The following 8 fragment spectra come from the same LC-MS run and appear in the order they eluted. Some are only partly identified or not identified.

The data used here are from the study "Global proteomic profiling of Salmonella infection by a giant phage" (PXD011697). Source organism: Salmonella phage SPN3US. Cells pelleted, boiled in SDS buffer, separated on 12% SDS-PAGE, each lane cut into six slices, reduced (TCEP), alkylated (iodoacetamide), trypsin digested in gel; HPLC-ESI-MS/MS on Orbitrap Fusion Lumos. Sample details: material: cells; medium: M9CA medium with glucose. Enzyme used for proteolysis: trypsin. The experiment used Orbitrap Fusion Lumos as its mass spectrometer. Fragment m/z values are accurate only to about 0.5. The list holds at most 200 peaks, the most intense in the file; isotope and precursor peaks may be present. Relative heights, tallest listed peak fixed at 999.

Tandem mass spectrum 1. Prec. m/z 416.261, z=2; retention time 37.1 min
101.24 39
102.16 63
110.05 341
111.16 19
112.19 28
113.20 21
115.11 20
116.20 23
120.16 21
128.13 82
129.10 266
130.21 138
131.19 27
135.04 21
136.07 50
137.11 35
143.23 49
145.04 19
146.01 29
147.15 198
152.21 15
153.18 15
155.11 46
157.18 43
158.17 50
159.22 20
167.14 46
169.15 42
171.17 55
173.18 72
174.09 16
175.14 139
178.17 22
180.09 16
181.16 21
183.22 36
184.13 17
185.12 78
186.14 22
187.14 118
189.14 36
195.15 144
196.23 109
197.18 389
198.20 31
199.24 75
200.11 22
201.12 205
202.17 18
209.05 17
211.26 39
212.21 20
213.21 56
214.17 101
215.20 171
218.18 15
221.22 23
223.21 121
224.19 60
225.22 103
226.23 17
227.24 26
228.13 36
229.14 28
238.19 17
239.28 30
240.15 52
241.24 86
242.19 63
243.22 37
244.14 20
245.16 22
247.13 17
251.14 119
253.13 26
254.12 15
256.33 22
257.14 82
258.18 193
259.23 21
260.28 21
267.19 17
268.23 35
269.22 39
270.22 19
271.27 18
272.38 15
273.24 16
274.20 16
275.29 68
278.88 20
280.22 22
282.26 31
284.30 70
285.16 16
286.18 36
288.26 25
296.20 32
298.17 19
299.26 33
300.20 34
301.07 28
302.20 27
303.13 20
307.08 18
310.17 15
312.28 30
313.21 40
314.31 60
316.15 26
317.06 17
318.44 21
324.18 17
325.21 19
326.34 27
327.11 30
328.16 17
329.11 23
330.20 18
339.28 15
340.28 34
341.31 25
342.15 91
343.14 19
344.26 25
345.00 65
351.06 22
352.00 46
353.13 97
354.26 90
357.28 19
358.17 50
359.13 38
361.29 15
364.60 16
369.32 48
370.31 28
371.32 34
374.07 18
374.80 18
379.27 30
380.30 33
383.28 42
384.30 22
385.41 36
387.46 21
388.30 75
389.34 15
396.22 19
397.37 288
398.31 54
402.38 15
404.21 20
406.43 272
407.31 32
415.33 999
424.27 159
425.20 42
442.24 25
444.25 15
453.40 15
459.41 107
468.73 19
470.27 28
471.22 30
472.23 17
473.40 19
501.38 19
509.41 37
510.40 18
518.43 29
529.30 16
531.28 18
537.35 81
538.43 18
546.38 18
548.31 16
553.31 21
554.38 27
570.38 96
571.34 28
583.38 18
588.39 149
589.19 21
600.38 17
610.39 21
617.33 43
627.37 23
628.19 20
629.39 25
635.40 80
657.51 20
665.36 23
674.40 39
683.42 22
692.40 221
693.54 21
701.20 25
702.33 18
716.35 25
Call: unknown

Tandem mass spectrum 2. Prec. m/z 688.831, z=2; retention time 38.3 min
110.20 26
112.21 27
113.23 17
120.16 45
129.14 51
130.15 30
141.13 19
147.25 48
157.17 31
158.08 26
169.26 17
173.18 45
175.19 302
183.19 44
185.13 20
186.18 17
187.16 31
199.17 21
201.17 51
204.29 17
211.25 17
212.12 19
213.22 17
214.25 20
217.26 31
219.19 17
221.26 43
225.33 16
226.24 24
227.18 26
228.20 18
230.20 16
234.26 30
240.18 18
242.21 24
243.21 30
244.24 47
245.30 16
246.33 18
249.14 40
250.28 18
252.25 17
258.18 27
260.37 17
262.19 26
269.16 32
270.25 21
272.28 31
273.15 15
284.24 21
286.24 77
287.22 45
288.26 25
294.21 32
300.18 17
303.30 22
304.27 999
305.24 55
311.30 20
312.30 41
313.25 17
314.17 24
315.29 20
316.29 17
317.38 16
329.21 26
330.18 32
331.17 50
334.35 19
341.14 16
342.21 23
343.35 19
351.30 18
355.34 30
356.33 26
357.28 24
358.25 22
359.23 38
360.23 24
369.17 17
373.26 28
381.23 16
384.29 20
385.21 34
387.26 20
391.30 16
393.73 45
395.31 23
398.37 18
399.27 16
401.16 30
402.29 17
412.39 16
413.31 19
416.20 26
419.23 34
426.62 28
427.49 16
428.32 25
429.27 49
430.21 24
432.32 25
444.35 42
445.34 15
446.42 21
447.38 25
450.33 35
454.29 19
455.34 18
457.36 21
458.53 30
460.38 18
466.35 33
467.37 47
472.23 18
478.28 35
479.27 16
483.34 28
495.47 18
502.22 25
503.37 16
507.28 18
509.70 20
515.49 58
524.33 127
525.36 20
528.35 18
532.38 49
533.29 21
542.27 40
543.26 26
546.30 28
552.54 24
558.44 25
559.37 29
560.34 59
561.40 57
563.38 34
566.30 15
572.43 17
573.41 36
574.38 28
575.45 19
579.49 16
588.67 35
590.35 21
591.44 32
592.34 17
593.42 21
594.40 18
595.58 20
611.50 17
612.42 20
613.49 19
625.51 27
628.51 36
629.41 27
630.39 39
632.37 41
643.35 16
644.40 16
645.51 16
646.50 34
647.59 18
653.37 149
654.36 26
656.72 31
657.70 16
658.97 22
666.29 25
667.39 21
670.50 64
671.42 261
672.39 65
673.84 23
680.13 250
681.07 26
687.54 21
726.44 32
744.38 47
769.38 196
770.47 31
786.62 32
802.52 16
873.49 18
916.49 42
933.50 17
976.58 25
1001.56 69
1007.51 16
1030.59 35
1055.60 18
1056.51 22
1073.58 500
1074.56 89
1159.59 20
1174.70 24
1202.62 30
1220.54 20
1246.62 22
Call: ISENFPNRDER
Reliability: high, 99%
Calculated mass: 1375.6480 Da
Residues whose order the peaks leave open: I1-S2, P6-R8
Peak labels: y1 = 175.19, y2 = 304.27, y3 = 419.23, y8^2 = 524.33, b2 = 201.17, b3 = 330.18, b4 = 444.35, b5 = 591.44, b9 = 1073.58, b10 = 1202.62, y6-17 = 769.38, b2-18 = 183.19, b3-18 = 312.30, b5-18 = 573.41, b9-17 = 1056.51, a2 = 173.18, b6-17 or y5-18 = 671.42, precursor-18^2 = 680.13, imm. F = 120.16, b4+i = 445.34, b5+i = 592.34, y6-17+i = 770.47, b9+i = 1074.56

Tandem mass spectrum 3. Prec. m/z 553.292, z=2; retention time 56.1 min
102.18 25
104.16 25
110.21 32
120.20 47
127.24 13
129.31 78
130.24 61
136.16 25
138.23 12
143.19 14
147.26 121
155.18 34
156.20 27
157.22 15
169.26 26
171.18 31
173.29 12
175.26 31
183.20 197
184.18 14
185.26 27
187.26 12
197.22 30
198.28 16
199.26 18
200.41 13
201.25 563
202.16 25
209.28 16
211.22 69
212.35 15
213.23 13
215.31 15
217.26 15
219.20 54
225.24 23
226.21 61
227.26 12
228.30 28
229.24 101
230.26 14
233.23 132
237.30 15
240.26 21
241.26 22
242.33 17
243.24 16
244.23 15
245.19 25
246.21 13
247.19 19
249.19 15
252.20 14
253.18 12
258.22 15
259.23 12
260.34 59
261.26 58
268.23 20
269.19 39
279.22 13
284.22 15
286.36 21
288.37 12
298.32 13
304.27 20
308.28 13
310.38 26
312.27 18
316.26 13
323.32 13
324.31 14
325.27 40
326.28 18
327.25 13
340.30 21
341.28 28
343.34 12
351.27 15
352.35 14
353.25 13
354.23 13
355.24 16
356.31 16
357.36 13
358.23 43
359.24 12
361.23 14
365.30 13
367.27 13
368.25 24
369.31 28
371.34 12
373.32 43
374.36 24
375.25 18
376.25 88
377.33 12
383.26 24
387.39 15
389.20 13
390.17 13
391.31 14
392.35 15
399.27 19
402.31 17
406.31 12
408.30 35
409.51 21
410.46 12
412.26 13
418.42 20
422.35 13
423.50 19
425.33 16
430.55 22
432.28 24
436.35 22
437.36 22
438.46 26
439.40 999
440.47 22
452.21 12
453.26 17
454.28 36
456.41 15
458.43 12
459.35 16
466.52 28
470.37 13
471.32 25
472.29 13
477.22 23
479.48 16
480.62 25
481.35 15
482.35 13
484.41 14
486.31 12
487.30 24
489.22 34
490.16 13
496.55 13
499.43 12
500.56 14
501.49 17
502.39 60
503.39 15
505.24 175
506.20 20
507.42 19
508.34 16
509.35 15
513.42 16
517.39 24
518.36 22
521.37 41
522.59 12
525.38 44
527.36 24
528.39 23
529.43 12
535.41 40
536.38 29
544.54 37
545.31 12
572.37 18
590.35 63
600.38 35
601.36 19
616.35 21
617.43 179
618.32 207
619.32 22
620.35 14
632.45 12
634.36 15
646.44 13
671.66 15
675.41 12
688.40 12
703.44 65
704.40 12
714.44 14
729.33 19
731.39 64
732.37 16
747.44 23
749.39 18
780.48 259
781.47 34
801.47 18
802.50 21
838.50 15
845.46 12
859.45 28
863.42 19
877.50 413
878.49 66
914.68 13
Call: EVPYDEIIK
Reliability: high, 98%
Calculated mass: 1104.5703 Da
Residues whose order the peaks leave open: E1-V2
Peak labels: y1 = 147.26, y2 = 260.34, y3 = 373.32, y4 = 502.39, y5 = 617.43, y6 = 780.48, y7 = 877.50, y7^2 = 439.40, b2 = 229.24, b4 = 489.22, y5-17 = 600.38, b2-18 = 211.22, b4-18 = 471.32, a1 = 102.18, a2 = 201.25, imm. Y = 136.16, b4+i = 490.16, y4+i = 503.39, y6+i = 781.47, y7+i = 878.49

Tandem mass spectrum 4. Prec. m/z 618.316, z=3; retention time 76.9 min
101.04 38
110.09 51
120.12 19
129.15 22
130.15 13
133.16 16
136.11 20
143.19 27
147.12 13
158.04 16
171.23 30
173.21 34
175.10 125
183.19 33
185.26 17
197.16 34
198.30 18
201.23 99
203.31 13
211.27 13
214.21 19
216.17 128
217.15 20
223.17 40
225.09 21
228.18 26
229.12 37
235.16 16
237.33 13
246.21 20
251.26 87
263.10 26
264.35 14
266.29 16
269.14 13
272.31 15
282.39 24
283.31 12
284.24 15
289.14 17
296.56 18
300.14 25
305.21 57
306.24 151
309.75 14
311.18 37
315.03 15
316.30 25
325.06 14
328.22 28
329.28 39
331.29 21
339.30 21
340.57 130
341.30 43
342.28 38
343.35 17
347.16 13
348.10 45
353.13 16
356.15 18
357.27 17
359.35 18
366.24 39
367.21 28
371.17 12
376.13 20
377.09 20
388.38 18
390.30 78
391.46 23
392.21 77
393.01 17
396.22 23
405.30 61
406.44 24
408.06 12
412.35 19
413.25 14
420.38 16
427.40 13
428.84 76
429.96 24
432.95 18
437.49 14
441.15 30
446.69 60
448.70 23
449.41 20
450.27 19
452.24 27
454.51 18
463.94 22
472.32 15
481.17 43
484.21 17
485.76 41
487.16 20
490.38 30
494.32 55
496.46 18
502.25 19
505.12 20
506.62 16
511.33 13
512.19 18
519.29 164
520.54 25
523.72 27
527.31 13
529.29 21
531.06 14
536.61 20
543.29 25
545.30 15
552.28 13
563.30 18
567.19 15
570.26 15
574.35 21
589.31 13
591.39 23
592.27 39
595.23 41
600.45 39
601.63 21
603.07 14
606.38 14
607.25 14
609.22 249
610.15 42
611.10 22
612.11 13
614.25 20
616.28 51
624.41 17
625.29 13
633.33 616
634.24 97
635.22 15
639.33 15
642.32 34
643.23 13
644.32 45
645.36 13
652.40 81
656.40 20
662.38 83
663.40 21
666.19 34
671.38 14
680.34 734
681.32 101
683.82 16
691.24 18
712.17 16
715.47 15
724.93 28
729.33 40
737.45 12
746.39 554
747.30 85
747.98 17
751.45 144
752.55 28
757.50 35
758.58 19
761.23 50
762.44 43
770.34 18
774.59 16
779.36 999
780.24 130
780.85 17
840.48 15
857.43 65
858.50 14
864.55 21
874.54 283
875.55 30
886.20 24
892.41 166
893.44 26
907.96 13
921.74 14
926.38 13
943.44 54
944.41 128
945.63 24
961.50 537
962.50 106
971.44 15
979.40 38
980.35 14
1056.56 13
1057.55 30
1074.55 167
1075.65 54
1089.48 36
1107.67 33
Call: HLDQDAVLSQLNNVMR
Reliability: high, 99%
Calculated mass: 1851.9261 Da
Residues whose order the peaks leave open: H1-L2
Peak labels: y1 = 175.10, y2 = 306.24, y3 = 405.30, y4 = 519.29, y5 = 633.33, y6 = 746.39, y7 = 874.54, y8 = 961.50, y9 = 1074.55, b2 = 251.26, b3 = 366.24, b4 = 494.32, b5 = 609.22, b6^2 = 340.57, b7 = 779.36, b8 = 892.41, b9 = 979.40, b5-17 = 592.27, b6-18 = 662.38, a2 = 223.17, a6 = 652.40, a7 = 751.45, b6 or y12^2 = 680.34, b5+i = 610.15, y5+i = 634.24, b6-18+i = 663.40, y6+i = 747.30, b7+i = 780.24, y7+i = 875.55, b8+i = 893.44, y8+i = 962.50, b9+i = 980.35, y9+i = 1075.65

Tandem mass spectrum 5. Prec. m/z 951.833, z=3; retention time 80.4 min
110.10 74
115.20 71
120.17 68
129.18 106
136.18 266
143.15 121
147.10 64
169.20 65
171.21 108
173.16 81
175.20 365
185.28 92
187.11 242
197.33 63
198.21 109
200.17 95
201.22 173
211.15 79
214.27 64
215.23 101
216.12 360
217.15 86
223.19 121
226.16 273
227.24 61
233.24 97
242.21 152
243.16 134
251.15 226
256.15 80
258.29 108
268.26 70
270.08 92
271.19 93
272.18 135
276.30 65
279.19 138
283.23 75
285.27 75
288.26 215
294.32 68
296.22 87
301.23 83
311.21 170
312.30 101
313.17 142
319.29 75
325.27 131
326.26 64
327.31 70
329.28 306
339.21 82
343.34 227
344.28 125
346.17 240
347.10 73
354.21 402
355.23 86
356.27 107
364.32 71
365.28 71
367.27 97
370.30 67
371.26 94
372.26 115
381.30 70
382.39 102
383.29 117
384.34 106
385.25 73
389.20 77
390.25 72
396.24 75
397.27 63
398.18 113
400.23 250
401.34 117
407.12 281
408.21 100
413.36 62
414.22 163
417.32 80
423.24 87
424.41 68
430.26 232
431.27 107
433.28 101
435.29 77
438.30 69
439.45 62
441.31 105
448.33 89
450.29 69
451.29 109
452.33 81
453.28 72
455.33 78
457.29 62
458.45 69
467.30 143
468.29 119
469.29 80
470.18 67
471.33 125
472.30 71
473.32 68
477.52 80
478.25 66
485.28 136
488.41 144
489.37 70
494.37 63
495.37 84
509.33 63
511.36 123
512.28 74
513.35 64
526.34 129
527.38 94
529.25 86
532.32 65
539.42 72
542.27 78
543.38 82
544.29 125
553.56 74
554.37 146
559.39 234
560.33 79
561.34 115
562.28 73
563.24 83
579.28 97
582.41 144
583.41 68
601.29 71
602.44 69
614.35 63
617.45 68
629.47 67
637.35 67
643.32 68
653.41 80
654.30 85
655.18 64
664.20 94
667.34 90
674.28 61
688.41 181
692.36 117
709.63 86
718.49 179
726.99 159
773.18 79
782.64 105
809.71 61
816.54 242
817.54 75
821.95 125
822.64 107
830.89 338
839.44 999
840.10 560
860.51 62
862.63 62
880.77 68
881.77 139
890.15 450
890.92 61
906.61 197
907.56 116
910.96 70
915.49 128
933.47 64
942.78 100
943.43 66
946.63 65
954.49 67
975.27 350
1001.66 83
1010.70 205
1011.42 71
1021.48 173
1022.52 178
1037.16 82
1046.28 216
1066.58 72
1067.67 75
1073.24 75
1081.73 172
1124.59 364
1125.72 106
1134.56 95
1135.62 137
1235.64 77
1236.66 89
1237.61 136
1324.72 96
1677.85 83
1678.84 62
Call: YSISQLAAAGLTPQQSLGNHQEASLLR
Reliability: low, 50%
Other candidates: YSLSQLAAAGLTPQQSLGNHQEASLLR [low, 50%]
The I/L forms fit the peaks equally well.
Peak labels (best match): y1 = 175.20, y2 = 288.26, y3 = 401.34, y3^2 = 201.22, y4 = 488.41, y5 = 559.39, y6 = 688.41, y7 = 816.54, y9 = 1067.67, y10 = 1124.59, y11 = 1237.61, y12 = 1324.72, y13^2 = 726.99, y15 = 1677.85, y15^2 = 839.44, y16^2 = 890.15, y17^2 = 946.63, y18^2 = 975.27, y20^2 = 1046.28, y21^2 = 1081.73, y24^3 = 830.89, b2 = 251.15, b3 = 364.32, b4 = 451.29, b5 = 579.28, b6 = 692.36, b13^2 = 637.35, y2-17 = 271.19, y3-18 = 383.29, y4-17 = 471.33, b3-18 = 346.17, b4-18 = 433.28, b5-18 = 561.34, a2 = 223.19, a4 = 423.24, y19^2 or b20-18^2 = 1010.70, imm. H = 110.10, y5+i = 560.33, y10+i = 1125.72, y15+i = 1678.84

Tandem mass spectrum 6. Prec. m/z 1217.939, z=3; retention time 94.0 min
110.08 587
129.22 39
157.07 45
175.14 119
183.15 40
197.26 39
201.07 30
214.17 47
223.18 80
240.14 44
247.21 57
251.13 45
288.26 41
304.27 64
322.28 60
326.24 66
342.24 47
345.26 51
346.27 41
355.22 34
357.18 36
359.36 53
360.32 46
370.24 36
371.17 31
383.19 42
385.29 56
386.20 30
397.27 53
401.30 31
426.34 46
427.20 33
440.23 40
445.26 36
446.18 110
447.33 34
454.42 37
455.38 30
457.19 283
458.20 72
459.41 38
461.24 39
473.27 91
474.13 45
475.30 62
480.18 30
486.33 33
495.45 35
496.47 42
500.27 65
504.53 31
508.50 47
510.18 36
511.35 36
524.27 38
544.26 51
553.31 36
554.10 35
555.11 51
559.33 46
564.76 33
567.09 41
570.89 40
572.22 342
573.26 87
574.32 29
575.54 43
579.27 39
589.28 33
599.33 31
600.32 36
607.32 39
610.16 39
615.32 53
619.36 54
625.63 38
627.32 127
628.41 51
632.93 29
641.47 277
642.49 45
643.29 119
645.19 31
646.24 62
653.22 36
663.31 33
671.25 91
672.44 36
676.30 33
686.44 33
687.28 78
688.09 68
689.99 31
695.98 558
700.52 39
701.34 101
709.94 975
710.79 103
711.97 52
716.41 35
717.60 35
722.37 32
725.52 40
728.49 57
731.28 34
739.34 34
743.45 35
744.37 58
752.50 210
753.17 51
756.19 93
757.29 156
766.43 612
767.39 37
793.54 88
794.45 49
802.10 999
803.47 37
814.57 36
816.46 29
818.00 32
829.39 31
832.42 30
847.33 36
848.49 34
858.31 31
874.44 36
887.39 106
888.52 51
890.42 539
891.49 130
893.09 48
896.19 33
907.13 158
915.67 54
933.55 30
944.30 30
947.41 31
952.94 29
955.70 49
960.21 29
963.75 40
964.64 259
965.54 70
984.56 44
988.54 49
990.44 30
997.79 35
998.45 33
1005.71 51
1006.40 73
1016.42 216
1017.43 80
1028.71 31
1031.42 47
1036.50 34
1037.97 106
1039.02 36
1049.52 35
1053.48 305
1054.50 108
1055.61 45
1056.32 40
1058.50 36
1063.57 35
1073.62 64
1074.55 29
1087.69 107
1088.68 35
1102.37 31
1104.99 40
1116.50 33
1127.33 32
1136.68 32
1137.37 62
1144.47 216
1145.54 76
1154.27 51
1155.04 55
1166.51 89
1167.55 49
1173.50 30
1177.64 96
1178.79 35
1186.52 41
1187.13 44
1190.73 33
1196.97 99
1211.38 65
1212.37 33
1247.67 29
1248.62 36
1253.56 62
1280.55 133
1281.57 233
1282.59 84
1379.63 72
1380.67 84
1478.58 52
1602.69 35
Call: RGQDDAIMEQHHIAPIDM[Oxidation]VVVNLYPFAETVAR
Reliability: high, 99%
Calculated mass: 3650.7974 Da
Residues whose order the peaks leave open: R1-G2, P15-I16, A27-E28, V30-A31
Peak labels: y1 = 175.14, y3 = 345.26, y4 = 446.18, y6 = 646.24, y7 = 793.54, y8 = 890.42, y9 = 1053.48, y10 = 1166.51, y11 = 1280.55, y12 = 1379.63, b2 = 214.17, b3 = 342.24, b4 = 457.19, b5 = 572.22, b6 = 643.29, b7 = 756.19, b8 = 887.39, b9 = 1016.42, b10 = 1144.47, b11 = 1281.57, b11^2 = 641.47, b12^2 = 709.94, b13^2 = 766.43, b14 = 1602.69, b14^2 = 802.10, b16^2 = 907.13, b17^2 = 964.64, b18^2 = 1037.97, b19^2 = 1087.69, imm. H = 110.08, y4+i = 447.33, b4+i = 458.20, b5+i = 573.26, y7+i = 794.45, b8+i = 888.52, y8+i = 891.49, b9+i = 1017.43, y9+i = 1054.50, b10+i = 1145.54, y10+i = 1167.55, b11+i = 1282.59

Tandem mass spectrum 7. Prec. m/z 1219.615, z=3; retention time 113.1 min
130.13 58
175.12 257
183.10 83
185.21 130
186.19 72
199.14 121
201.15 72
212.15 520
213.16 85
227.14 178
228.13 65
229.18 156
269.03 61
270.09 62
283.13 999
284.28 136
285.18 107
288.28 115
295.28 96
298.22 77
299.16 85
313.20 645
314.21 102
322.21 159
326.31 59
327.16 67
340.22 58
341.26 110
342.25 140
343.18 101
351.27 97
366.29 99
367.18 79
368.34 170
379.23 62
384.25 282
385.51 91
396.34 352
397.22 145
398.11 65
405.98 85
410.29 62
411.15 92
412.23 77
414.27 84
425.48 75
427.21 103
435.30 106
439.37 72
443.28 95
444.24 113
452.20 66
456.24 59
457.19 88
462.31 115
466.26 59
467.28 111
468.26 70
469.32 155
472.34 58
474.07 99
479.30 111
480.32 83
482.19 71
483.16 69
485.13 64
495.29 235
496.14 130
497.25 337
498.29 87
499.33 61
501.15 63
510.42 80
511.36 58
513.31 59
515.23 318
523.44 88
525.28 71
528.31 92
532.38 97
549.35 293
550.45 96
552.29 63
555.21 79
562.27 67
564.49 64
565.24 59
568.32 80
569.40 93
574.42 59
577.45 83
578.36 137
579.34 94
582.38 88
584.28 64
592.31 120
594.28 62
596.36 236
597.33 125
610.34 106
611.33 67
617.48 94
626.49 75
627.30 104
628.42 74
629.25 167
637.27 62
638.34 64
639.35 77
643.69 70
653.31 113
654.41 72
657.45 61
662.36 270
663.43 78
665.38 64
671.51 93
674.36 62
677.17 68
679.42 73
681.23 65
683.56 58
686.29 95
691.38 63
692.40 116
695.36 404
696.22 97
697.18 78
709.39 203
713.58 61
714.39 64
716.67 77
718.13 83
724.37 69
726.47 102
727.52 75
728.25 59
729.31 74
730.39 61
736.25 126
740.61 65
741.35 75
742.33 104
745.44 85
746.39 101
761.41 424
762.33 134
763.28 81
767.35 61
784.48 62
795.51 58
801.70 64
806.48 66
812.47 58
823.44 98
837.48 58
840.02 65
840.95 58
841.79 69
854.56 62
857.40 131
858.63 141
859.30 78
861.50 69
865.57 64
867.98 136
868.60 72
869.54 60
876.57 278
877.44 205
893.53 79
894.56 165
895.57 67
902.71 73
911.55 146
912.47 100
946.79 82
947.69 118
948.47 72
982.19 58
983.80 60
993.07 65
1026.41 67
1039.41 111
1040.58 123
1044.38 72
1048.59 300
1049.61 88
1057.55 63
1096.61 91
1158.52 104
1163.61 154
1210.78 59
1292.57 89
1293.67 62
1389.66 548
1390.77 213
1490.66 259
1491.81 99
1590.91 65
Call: AMPNTPSLVNAGMTSVTPNALVTPEDTADVLNIFR
Reliability: high, 99%
Calculated mass: 3655.8226 Da
Residues whose order the peaks leave open: A1-N4, P6-L8, N10-A11, G12-T17, P18-V22, T27-D29
Peak labels: y1 = 175.12, y2 = 322.21, y3 = 435.30, y4 = 549.35, y5 = 662.36, y6 = 761.41, y9 = 1048.59, y10 = 1163.61, y10^2 = 582.38, y11 = 1292.57, y12 = 1389.66, y12^2 = 695.36, y13 = 1490.66, y18^2 = 993.07, b4 = 414.27, b5 = 515.23, b8 = 812.47, b9 = 911.55, b11 = 1096.61, b5-18 = 497.25, b6-18 = 594.28, y7 or b18-18^2 = 876.57, b5-18+i = 498.29, y4+i = 550.45, y5+i = 663.43, y6+i = 762.33, b9+i = 912.47, y9+i = 1049.61, y11+i = 1293.67, y12+i = 1390.77, y13+i = 1491.81

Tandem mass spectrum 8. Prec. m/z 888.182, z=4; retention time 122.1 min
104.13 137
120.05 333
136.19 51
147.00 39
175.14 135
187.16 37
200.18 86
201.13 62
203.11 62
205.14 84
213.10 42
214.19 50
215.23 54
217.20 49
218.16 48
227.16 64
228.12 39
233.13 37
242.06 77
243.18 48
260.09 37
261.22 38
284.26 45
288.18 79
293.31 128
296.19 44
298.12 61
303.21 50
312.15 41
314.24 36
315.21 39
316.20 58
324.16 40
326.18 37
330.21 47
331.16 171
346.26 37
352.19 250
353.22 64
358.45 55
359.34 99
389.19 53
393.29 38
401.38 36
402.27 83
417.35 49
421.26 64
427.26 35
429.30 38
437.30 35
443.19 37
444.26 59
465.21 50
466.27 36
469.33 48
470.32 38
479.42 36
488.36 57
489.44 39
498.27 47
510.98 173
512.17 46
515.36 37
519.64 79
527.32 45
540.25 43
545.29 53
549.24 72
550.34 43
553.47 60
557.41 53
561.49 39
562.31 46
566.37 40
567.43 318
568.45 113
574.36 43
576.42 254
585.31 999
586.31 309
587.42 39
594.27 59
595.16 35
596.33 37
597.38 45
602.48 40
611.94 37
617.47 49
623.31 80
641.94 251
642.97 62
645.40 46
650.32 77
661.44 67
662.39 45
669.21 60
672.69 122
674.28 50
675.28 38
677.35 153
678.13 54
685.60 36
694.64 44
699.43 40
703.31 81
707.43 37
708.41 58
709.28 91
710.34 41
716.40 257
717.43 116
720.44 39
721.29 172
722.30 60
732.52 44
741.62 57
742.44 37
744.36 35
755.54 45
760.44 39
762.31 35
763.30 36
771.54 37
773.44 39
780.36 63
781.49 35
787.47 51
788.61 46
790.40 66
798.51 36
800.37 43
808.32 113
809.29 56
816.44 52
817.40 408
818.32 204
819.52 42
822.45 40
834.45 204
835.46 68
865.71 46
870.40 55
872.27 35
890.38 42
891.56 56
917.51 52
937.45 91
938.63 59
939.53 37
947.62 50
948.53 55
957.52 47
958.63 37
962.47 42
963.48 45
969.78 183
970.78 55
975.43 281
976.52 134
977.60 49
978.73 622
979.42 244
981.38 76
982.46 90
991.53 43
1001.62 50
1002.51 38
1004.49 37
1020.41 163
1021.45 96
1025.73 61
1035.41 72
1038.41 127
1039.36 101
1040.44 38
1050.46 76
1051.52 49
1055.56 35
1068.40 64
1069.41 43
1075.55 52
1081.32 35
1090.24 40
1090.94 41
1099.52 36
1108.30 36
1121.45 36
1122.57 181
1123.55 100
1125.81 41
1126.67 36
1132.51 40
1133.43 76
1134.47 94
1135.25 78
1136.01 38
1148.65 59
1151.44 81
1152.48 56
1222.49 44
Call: M[Oxidation]GFIEDVETIMAQIPEGHQTALFSATMPEAIR
Reliability: high, 99%
Calculated mass: 3548.6990 Da
Residues whose order the peaks leave open: M1-G2, Q13-I14, P15-L22, S24-A25, P28-E29
Peak labels: y1 = 175.14, y2 = 288.18, y3 = 359.34, y5 = 585.31, y5^2 = 293.31, y6 = 716.40, y7 = 817.40, y9 = 975.43, y10 = 1122.57, y18^2 = 978.73, b2 = 205.14, b3 = 352.19, b4 = 465.21, b5 = 594.27, b6 = 709.28, b7 = 808.32, b8 = 937.45, b9 = 1038.41, b10 = 1151.44, b11^2 = 641.94, b12^2 = 677.35, b9-18 = 1020.41, a3 = 324.16, y5-18 or b10-18^2 = 567.43, y21^2 or b10-17 = 1134.47, imm. M = 104.13, imm. F = 120.05, b3+i = 353.22, y5+i = 586.31, b6+i = 710.34, y6+i = 717.43, b7+i = 809.29, y7+i = 818.32, b8+i = 938.63, y9+i = 976.52, b9-18+i = 1021.45, b9+i = 1039.36, b10+i = 1152.48